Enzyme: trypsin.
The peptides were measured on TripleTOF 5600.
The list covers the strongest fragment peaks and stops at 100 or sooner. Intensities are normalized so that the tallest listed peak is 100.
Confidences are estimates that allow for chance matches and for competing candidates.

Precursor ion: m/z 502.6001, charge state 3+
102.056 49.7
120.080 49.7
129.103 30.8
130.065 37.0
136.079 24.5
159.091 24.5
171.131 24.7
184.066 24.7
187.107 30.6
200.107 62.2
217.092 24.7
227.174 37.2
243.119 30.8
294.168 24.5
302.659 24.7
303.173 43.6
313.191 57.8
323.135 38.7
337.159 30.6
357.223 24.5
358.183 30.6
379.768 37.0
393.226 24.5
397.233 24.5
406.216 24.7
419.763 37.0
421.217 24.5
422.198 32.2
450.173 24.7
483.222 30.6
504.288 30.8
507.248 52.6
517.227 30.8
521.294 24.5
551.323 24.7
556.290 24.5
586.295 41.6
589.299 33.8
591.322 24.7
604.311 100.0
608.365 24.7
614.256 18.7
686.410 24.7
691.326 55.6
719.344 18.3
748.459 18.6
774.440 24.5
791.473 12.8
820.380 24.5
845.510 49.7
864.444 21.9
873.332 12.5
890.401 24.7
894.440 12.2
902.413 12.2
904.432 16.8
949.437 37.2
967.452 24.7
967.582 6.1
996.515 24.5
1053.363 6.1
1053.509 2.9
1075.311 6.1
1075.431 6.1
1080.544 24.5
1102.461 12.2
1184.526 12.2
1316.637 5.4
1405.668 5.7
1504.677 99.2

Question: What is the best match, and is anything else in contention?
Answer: AQILLFESPTSSGR (highly likely)

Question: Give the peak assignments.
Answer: 102.056: immonium E, 120.080: immonium F, 200.107: b2, 302.659: y6^2, 313.191: b3, 507.248: y5, 586.295: y6-18, 604.311: y6, 686.410: b6, 691.326: y7, 820.380: y8, 949.437: y9-18, 967.452: y9, 1080.544: y10

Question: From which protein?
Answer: Cinnamoyl-CoA reductase 1 (E5676_scaffold119G00690, A0A5A7UZ01), residues 238 to 251.